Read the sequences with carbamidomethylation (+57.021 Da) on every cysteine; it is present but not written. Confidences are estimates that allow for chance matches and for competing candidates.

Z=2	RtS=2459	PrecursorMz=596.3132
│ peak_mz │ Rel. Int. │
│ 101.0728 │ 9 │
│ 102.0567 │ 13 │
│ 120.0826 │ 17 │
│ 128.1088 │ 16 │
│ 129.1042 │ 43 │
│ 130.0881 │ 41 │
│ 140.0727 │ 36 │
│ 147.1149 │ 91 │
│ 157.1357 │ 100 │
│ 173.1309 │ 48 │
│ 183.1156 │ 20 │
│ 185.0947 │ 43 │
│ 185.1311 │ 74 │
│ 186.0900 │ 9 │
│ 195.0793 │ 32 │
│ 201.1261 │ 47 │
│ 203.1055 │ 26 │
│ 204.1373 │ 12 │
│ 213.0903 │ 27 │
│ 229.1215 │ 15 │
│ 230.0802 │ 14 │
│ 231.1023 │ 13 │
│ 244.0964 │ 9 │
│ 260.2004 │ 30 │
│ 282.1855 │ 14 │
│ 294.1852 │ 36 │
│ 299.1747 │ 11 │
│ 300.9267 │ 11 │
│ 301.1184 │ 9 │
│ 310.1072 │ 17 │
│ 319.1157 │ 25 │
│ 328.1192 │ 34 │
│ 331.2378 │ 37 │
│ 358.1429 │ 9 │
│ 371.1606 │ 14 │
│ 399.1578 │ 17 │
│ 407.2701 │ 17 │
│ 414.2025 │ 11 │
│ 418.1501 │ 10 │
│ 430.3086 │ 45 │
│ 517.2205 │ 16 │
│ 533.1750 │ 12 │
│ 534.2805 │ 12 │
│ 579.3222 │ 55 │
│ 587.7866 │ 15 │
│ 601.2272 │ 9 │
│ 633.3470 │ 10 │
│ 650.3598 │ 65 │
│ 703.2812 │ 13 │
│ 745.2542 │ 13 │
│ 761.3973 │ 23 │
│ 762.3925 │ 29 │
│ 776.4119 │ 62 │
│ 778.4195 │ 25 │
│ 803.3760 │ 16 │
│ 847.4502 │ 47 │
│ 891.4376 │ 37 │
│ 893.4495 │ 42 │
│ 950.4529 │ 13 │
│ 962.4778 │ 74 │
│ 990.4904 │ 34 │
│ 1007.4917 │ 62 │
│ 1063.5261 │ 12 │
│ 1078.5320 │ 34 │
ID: LANDQAGDIFK
How sure: 0.99
Modifications: none
Chemical formula: C52H82N14O18
Monoisotopic mass: 1190.5932 Da
Intensity explained: 43%
Source protein: Alanine--tRNA ligase (alaS, A0AAW8RDL1)
Protein positions: 759-769
Neutral mass: 1190.612 Da
Order not shown by the fragments: G7-D8
Annotated peaks: 101.0728 (Imm-Q) | 120.0826 (Imm-F) | 129.1042 (y1-H2O) | 130.0881 (y1-NH3) | 147.1149 (y1) | 157.1357 (a2) | 185.1311 (b2) | 244.0964 (AGD internal) | 294.1852 (y2) | 299.1747 (b3) | 301.1184 (AND internal) | 358.1429 (NDQ internal) | 407.2701 (y3) | 414.2025 (b4) | 579.3222 (y5) | 650.3598 (y6) | 761.3973 (y7-NH3) | 778.4195 (y7) | 893.4495 (y8) | 1007.4917 (y9) | 1078.5320 (y10)
Probably co-isolated: VTVEEVNAAMK (2+, m/z 595.82): 201.1261 (b2) | 534.2805 (y5) | 633.3470 (y6) | 762.3925 (y7) | 891.4376 (y8)

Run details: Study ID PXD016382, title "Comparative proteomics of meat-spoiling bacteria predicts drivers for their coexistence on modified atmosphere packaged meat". The digestion used trypsin. Tandem mass spectra were obtained on Q Exactive HF-X by means of HCD fragmentation.